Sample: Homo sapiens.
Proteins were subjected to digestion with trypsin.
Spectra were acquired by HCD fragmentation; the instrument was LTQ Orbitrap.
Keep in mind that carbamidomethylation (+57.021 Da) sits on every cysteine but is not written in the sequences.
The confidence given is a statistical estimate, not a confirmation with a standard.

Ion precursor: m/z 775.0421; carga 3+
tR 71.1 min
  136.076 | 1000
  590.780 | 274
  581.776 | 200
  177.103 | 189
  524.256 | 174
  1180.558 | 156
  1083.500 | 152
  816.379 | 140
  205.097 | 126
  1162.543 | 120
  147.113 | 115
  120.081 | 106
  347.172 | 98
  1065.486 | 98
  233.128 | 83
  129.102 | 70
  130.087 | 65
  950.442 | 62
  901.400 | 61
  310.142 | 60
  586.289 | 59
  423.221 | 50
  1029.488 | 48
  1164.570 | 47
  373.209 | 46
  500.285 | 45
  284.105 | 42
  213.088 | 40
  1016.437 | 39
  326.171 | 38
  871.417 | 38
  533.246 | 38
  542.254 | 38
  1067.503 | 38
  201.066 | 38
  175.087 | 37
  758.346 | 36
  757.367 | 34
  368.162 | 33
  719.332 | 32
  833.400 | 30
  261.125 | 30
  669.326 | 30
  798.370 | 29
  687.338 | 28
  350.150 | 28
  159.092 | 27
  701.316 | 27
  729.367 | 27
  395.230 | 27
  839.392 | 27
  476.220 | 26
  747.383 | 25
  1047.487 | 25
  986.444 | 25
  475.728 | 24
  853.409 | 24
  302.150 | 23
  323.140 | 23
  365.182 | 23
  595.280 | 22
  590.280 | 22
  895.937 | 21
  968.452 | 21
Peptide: unknown
Neutral mass: 2322.104 Da